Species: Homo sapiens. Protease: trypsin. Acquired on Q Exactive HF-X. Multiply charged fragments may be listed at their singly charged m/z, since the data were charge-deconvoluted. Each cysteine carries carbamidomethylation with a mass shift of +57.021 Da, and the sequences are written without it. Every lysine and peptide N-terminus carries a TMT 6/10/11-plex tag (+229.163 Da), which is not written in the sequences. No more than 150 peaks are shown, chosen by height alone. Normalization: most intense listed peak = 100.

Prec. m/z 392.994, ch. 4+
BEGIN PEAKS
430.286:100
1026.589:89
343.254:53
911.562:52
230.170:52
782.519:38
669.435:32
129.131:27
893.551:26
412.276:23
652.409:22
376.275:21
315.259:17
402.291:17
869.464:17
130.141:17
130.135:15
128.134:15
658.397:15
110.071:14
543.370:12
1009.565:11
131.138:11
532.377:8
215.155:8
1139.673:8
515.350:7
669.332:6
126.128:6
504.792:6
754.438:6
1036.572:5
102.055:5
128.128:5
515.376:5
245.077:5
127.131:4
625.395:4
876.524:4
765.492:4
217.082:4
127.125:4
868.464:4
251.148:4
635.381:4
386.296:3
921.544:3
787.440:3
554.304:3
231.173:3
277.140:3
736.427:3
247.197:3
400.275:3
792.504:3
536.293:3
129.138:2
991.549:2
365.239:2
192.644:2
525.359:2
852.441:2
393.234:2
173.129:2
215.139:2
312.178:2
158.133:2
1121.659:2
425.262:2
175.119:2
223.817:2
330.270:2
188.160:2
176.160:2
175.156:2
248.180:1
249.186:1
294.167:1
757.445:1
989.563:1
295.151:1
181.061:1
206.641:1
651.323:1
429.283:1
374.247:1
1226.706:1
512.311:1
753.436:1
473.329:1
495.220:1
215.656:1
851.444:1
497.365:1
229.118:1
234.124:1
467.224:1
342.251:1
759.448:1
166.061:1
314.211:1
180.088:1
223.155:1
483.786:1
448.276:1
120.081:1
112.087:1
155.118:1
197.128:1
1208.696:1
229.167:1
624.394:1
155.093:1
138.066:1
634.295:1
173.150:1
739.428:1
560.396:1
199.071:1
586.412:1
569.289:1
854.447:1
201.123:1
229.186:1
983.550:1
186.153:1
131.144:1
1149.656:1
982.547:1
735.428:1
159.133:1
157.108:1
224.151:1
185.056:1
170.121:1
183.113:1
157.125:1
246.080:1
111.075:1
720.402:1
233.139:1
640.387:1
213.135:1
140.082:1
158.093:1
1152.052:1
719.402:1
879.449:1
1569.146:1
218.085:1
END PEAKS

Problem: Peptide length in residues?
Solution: 9 residues long.

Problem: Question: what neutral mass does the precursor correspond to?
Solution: 1567.947 Da, the result of (m/z minus 1.00728) times 4.

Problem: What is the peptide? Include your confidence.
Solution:
* LSLDELHRK (99%)

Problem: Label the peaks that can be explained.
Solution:
102.055	imm. E
110.071	imm. H
111.075	imm. H 13C
112.087	imm. R-NH3
126.128	reporter ion
127.125	reporter ion
127.131	reporter ion
128.128	reporter ion
128.134	reporter ion
129.131	reporter ion
129.138	reporter ion
130.135	reporter ion
130.141	reporter ion
131.138	reporter ion
131.144	reporter ion
173.129	internal SL-CO
183.113	internal SL-H2O
201.123	internal SL
217.082	internal DE-CO
218.085	internal DE-CO 13C
223.155	internal LH-CO
223.817	y3 3+
224.151	y3 3+ 13C
229.118	internal LD
230.170	whole tag
231.173	whole tag 13C
245.077	internal DE
246.080	internal DE 13C
251.148	internal LH
294.167	internal HR
315.259	a1
343.254	b1
376.275	y1
402.291	a2
412.276	b2-H2O
430.286	b2
495.220	internal DELH
504.792	y6-H2O 2+
515.350	y2-NH3
515.376	a3
525.359	b3-H2O
532.377	y2
536.293	internal ELHR
543.370	b3
640.387	b4-H2O
652.409	y3-NH3
658.397	b4
669.435	y3
759.448	a5
765.492	y4-NH3
782.519	y4
787.440	b5
893.551	y5-H2O
911.562	y5
1009.565	y6-NH3
1026.589	y6
1121.659	y7-H2O
1139.673	y7
1208.696	y8-H2O
1226.706	y8